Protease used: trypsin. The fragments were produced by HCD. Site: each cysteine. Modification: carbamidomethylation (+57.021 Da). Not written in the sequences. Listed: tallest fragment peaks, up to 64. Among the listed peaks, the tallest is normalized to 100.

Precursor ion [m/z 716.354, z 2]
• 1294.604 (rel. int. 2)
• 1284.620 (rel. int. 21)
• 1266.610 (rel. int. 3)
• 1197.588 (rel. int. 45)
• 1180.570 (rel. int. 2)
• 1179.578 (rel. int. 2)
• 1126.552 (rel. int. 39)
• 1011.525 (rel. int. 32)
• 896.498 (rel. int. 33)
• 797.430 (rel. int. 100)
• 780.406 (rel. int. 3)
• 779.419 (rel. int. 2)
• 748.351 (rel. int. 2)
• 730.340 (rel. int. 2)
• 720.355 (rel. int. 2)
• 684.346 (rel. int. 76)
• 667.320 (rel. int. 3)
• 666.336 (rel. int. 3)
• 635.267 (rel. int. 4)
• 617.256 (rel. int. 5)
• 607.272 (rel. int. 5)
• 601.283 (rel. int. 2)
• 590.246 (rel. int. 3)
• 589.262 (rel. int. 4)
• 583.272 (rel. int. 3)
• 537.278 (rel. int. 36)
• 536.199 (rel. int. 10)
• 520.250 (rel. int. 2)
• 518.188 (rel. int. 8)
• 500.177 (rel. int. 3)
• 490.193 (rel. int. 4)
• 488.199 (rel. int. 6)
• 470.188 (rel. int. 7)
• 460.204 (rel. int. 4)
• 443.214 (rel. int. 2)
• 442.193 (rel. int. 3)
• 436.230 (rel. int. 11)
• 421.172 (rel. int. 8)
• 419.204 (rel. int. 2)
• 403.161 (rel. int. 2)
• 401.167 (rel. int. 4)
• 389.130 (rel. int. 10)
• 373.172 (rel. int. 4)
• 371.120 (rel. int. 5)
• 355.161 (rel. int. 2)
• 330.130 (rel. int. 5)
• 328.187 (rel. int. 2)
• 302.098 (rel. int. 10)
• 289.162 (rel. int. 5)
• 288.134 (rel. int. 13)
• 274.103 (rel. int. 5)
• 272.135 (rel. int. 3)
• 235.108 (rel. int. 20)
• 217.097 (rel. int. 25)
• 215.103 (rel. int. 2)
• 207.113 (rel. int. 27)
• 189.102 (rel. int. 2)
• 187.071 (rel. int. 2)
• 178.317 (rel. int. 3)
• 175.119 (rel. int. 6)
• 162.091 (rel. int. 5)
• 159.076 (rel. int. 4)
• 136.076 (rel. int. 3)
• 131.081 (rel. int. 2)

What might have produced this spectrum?
1. FSADDVLFTFNR 90%

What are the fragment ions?
131.08 is internal-SA-CO, 159.08 is internal-SA, 175.12 is y1, 187.07 is internal-AD, 207.11 is a2, 215.10 is internal-DV, 217.10 is b2-H2O, 235.11 is b2, 272.14 is y2-NH3, 274.10 is internal-SAD, 288.13 is b3-H2O, 289.16 is y2, 302.10 is internal-ADD, 328.19 is internal-DVL, 330.13 is internal-DDV, 389.13 is internal-SADD, 401.17 is internal-ADDV, 403.16 is b4-H2O, 419.20 is y3-NH3, 421.17 is b4, 436.23 is y3, 443.21 is internal-DDVL, 518.19 is b5-H2O, 520.25 is y4-NH3, 536.20 is b5, 537.28 is y4, 607.27 is a6, 617.26 is b6-H2O, 635.27 is b6, 666.34 is y5-H2O, 667.32 is y5-NH3, 684.35 is y5, 720.36 is a7, 730.34 is b7-H2O, 748.35 is b7, 779.42 is y6-H2O, 780.41 is y6-NH3, 797.43 is y6, 896.50 is y7, 1011.53 is y8, 1126.55 is y9, 1179.58 is y10-H2O, 1180.57 is y10-NH3, 1197.59 is y10, 1266.61 is y11-H2O, 1284.62 is y11

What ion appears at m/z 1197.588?
The ion y10 gives the peak at m/z 1197.588; it corresponds to the last 10 residues (ADDVLFTFNR), charge 1+.

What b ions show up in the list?
b2, b4, b5, b6 and b7.

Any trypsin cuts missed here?
There are none.